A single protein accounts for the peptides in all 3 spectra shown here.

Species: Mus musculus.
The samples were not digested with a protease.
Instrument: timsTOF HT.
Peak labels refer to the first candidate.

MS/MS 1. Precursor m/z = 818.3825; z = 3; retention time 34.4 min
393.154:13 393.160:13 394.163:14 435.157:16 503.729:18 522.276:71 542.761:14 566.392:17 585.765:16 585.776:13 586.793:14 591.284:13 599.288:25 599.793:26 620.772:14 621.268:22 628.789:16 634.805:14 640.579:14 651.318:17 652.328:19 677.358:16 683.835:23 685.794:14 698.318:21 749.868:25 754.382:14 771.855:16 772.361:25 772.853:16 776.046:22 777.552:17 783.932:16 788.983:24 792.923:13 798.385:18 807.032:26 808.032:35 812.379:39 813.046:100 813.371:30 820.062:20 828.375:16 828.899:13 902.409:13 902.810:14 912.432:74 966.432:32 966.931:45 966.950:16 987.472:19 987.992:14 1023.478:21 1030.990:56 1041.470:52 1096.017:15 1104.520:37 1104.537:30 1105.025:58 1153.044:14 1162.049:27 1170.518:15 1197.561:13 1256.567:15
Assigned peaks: 522.28 is y4; 651.32 is y5 +E; 798.39 is y6 +F; 912.43 is y7 +N; 1041.47 is y8 +E; 1256.57 is y10 +SQ; 628.79 is y10²⁺; 813.37 is y13²⁺ +QLQ; 987.47 is y16²⁺ +GKY; 1030.99 is y17²⁺ +S; 1104.52 is y18²⁺ +F; 393.16 is b3 +MNF; 828.38 is b7; 1197.56 is b10 +QLQ; 599.29 is b10²⁺; 966.43 is b16²⁺; 1023.48 is y8-H2O; 1096.02 is y18-NH3²⁺; 1153.04 is y19-NH3²⁺; 698.32 is b12-NH3²⁺; 812.38 is prec-H2O³⁺; 599.79 is b10²⁺ 13C; 966.93 is b16²⁺ 13C; 1105.03 is y18²⁺ 13C
Peptide call: MNFSGKYQLQSQENFEPFMK (0.99)

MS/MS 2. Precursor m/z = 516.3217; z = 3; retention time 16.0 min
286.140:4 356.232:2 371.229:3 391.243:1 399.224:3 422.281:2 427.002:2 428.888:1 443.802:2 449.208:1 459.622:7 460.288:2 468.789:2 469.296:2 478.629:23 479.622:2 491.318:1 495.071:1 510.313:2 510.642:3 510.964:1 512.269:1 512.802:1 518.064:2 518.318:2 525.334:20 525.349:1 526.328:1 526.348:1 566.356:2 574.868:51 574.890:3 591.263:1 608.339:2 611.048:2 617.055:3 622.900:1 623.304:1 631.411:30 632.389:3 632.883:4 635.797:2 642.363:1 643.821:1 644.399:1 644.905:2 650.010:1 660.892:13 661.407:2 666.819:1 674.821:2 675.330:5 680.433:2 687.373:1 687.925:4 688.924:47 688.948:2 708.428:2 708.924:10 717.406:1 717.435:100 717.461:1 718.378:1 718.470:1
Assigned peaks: 443.80 is y7²⁺; 525.33 is y8²⁺ +Y; 574.87 is y9²⁺ +V; 631.41 is y10²⁺ +I; 688.92 is y11²⁺ +D; 717.44 is y12²⁺ +G; 478.63 is y12³⁺; 286.14 is b3 +LGD; 399.22 is b4 +I; 708.43 is b12²⁺; 566.36 is y9-NH3²⁺; 622.90 is y10-NH3²⁺; 708.92 is y12-NH3²⁺; 371.23 is a4; 510.31 is prec-H2O³⁺; 510.64 is prec-NH3³⁺
Peptide call: LGDIVYKRVSKRI (0.99)

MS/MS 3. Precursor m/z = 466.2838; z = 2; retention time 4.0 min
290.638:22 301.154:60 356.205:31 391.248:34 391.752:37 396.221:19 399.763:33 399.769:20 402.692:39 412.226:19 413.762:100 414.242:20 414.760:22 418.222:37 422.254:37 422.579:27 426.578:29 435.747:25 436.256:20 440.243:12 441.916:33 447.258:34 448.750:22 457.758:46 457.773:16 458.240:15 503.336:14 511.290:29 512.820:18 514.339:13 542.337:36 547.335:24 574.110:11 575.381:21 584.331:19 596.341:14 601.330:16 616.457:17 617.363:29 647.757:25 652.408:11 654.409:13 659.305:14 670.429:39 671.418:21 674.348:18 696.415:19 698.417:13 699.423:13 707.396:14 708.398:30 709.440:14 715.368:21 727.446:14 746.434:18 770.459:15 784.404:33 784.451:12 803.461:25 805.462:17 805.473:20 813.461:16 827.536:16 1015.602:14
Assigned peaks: 746.43 is y7; 803.46 is y8 +G; 542.34 is b5; 670.43 is b6 +K; 727.45 is b7 +G; 413.76 is b8²⁺ +V; 601.33 is y6-NH3; 412.23 is b4-NH3; 652.41 is b6-H2O; 709.44 is b7-H2O; 514.34 is a5; 457.77 is prec-NH3²⁺
Peptide call: KGKDIKGVS (0.99)

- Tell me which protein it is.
  Fatty acid-binding protein, liver (Fabp1, P12710).

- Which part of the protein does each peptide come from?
  MNFSGKYQLQSQENFEPFMK (1-20), KGKDIKGVS (31-39), LGDIVYKRVSKRI (115-127).

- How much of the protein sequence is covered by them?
  42/127 residues (33%).